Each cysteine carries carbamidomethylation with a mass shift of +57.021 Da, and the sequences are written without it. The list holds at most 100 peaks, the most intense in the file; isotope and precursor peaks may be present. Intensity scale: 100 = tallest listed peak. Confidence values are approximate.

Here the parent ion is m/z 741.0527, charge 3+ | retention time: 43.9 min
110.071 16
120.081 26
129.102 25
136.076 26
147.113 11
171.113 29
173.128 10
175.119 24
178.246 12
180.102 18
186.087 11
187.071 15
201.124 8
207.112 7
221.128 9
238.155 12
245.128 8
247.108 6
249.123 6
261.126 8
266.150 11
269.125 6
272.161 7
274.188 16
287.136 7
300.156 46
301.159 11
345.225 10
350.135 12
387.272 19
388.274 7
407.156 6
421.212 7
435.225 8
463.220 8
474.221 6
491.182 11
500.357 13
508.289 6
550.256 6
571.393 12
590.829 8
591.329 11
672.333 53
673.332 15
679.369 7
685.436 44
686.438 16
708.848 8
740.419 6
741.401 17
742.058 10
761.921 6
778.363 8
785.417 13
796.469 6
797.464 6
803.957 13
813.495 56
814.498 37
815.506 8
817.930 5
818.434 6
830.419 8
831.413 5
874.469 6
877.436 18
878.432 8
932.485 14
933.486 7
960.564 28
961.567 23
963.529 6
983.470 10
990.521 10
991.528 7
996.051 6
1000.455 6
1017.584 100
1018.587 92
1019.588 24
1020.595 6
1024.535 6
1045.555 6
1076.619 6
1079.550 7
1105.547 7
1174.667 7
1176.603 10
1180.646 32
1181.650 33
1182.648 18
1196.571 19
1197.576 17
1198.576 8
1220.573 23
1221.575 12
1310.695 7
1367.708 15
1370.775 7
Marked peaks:
* 175.119 = y1 +R
* 345.225 = y3 +LG
* 672.333 = y6 +PDD
* 785.417 = y7 +I
* 932.485 = y8 +F
* 1079.550 = y9 +F
* 1176.603 = y10 +P
* 817.930 = y14 2+
* 874.469 = y15 2+ +L
* 187.071 = b2 +AD
* 474.221 = b5 +SSL
* 830.419 = b8 +LKD
* 1045.555 = b10 +SK
* 120.081 = imm(F)
* 673.332 = y6 13C
* 818.434 = y14 2+ 13C
* 933.486 = y8 13C
Putative peptide: ADSSLLKDSKPFFIPDDLGR - 99%
PTMs: none | Matched intensity: 15% | Bonds covered: 11 of 19 | Residues whose order the peaks leave open: A1-D2, S3-L5, K7-D8, S9-K10, P15-D17, L18-G19

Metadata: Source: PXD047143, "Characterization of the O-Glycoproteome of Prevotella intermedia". The sample analysed here came from Prevotella intermedia ATCC 25611 = DSM 20706. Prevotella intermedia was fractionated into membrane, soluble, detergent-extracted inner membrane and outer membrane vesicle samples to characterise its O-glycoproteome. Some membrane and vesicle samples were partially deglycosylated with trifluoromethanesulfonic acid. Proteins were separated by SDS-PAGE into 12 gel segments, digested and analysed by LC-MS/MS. Sample conditions: strain: ATCC 25611. Protease: trypsin. MS2 spectra: HCD, acquired on Orbitrap Fusion Lumos.